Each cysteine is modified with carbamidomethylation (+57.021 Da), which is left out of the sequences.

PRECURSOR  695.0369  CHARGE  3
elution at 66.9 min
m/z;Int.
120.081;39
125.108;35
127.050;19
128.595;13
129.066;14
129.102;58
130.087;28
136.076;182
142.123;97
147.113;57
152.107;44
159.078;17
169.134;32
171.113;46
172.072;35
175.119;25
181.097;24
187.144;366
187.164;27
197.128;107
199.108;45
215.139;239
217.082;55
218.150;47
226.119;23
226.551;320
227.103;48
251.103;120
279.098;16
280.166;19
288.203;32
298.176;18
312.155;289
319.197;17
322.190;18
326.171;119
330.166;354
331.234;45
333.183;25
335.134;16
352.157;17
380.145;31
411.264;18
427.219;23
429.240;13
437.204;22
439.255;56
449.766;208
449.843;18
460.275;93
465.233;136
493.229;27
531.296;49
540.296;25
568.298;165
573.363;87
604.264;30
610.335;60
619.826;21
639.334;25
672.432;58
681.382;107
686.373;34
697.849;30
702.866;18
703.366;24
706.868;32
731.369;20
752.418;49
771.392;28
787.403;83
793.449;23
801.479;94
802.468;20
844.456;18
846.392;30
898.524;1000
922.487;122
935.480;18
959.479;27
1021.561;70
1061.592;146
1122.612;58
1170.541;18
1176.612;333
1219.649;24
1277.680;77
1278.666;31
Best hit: TLDVLHFIDNKGGNAAEIR
Probability: 0.99
Calculated mass: 2082.0858 Da
Cleavages seen: 8 of 18
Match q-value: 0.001
Protein: serine--tRNA ligase (FOMPIDRAFT_1119187, S8EAI0)
Order taken from the database: T1-L2, V4-L5, F7-K11, G12-N14, A15-E17
Identified fragments: a2 187.14; b3 330.17; b3-H2O 312.16; b2 215.14; b2-H2O 197.13; y8 787.40; Imm-F 120.08; y2 288.20; y14++ 771.39; y1 175.12; y13++ isotope 703.37; y5++ 280.17; y13++ 702.87
Probably co-isolated: LTDYPEVIEIAK [z=2] - y1 147.11; y2 218.15; y3 331.23; y4 460.28; b4 493.23; y5 573.36; y6 672.43; y8 898.52; y9 1061.59; y10 1176.61

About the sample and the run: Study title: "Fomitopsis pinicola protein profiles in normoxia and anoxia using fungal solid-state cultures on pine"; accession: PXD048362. Sample from Fomitopsis pinicola. Digest: trypsin. Instrument: Orbitrap Exploris 480.